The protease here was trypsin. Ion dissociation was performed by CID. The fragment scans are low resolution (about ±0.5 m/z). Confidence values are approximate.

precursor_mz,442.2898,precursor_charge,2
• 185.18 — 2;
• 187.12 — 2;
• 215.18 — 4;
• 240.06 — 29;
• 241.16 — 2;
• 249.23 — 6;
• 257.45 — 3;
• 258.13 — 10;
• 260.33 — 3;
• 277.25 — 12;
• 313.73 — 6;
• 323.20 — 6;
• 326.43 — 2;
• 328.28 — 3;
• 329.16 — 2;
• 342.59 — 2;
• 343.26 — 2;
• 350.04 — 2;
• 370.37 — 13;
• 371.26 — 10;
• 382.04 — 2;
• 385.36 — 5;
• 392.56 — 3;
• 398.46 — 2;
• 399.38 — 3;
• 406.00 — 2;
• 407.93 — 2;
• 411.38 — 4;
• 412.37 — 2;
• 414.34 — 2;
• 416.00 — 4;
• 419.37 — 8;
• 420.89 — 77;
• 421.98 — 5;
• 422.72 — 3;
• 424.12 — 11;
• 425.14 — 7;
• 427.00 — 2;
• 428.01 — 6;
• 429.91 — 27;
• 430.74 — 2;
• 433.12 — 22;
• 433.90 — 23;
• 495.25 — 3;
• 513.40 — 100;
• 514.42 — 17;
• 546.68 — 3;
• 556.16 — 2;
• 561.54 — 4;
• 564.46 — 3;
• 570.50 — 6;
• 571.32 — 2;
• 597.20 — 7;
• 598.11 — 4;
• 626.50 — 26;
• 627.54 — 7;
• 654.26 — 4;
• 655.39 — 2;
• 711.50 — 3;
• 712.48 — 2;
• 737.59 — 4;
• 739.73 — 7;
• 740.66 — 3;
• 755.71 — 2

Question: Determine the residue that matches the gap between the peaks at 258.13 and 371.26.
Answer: Delta = 113.13; match: leucine or isoleucine (L/I) (residue mass 113.08).

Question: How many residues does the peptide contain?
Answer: Length: 7 residues.

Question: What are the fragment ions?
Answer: 260.33 is y2; 513.40 is y4; 626.50 is y5; 370.37 is y6^2+; 258.13 is b2; 371.26 is b3; 737.59 is b6; 399.38 is y3-NH3; 240.06 is b2-H2O; 343.26 is a3; 433.12 is precursor-H2O^2+; 514.42 is y4 isotope; 627.54 is y5 isotope

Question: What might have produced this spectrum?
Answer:
1. (+43.01)-TLLPRLK [probable]